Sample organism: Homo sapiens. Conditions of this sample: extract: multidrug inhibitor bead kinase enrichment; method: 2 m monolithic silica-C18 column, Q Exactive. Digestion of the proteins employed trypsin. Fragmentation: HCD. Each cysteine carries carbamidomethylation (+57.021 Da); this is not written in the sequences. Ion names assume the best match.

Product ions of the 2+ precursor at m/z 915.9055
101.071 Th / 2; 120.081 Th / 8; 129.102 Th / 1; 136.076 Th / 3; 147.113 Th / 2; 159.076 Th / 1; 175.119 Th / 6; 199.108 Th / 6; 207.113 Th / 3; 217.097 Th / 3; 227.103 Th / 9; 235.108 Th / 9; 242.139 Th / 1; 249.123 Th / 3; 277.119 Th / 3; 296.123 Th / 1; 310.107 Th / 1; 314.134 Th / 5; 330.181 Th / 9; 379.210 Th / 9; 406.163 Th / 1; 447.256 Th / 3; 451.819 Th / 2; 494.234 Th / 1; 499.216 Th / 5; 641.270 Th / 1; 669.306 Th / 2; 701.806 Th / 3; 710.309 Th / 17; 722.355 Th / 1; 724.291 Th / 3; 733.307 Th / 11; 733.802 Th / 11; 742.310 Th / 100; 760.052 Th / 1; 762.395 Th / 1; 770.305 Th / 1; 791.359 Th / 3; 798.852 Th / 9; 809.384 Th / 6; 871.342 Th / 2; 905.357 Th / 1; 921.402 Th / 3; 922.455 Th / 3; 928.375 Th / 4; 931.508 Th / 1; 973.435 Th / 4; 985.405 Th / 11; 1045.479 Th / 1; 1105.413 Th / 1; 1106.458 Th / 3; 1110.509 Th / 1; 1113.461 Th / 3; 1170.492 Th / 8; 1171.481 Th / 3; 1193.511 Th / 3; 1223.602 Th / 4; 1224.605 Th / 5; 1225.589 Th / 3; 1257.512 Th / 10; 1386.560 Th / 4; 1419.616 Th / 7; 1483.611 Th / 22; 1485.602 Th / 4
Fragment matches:
| m/z | ion |
|---|---|
| 175.119 | y1 +R |
| 379.210 | y3 +GF |
| 494.234 | y4 +D |
| 641.270 | y5 +M[Oxidation] |
| 770.305 | y6 +E |
| 928.375 | y8 +GT |
| 985.405 | y9 +G |
| 1113.461 | y10 +Q |
| 1170.492 | y11 +G |
| 1257.512 | y12 +S |
| 1386.560 | y13 +E |
| 1483.611 | y14 +P |
| 742.310 | y14++ |
| 798.852 | y15++ +I |
| 235.108 | b2 +FS |
| 921.402 | y9-CH4SO |
| 1193.511 | y12-CH4SO |
| 1419.616 | y14-CH4SO |
| 710.309 | y14-CH4SO++ |
| 733.307 | y14-H2O++ |
| 733.802 | y14-NH3++ |
| 217.097 | b2-H2O |
| 330.181 | b3-H2O |
| 207.113 | a2 |
| 159.076 | int GT |
| 199.108 | int PE-CO |
| 227.103 | int PE |
| 296.123 | int PES-H2O |
| 314.134 | int PES |
| 499.216 | int PESGQ |
| 101.071 | Imm-Q |
| 120.081 | Imm-F |
Ranking: {"FSIPESGQGGTEM[Oxidation]DGFR": "99%"}
Mods: oxidation on M13
Precursor error: +4.1 ppm
Taxon: Homo sapiens
Observed mass: 1829.796 Da
Order not shown by the fragments: F1-S2, G10-T11, G15-F16